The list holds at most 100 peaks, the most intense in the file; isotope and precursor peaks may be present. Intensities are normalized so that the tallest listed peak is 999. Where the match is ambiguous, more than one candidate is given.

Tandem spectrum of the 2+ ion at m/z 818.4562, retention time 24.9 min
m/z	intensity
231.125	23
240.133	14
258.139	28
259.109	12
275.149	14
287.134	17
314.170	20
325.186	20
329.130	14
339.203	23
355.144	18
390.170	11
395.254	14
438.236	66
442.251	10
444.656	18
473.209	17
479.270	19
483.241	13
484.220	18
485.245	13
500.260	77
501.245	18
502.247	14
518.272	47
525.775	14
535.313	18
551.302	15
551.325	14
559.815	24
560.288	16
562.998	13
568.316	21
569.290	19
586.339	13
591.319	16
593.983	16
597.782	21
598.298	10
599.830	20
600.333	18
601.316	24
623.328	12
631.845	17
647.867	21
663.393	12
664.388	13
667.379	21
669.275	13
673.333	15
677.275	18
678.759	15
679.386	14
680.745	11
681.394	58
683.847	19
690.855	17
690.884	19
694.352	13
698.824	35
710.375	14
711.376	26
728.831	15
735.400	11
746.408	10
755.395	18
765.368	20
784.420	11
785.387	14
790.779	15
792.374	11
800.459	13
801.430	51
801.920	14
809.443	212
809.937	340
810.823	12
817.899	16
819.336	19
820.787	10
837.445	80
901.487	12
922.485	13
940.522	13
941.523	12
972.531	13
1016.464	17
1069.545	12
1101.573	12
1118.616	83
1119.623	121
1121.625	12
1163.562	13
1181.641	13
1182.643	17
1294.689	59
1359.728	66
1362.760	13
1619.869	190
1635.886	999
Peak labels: 438.236 = y3, 551.325 = y4, 679.386 = y5, 837.445 = y7, 1118.616 = y10, 559.815 = y10++, 390.170 = b3, 518.272 = b4, 479.270 = b9++, 599.830 = b11++, 1101.573 = y10-NH3, 551.302 = y10-NH3++, 259.109 = b2-NH3, 500.260 = b4-H2O, 501.245 = b4-NH3, 598.298 = b5-NH3, 711.376 = b6-NH3, 1181.641 = b11-NH3, 591.319 = b11-NH3++, 809.443 = parent-H2O++, 809.937 = parent-NH3++, 1635.886 = parent, 287.134 = int. GTQ, 339.203 = int. PLAG, 600.333 = b11++ M+1, 1182.643 = b11-NH3 M+1
Leading candidate: QFNKPLAGTQLYQK
Match confidence: 90%
Modified residues: none | Chemical formula: C75H118N20O21 | Monoisotopic mass: 1634.8780 Da | Matched intensity: 58% | From protein: glutaryl-CoA dehydrogenase (ETF) (BruAb1_1091, Q57D52) | Position in protein: 280-293 | Measured neutral mass: 1634.898 Da

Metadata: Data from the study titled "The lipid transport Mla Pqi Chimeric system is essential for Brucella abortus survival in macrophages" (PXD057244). Species: Brucella abortus. The study characterises Mpc, a lipid transport complex with homology to the Mla and Pqi systems, in Brucella abortus, looking at its roles in envelope stress tolerance, macrophage survival and outer membrane vesicle lipid composition. This proteomics dataset is a Strep-tag pull-down of MpcA from a strain carrying chromosomal MpcA-StrepTag, used to identify its interaction partners. The sample: material: cell lysate; extract: Strep-tag affinity pull-down of MpcA (MagStrep XT beads). The protease used was trypsin. MS/MS acquired on timsTOF Pro.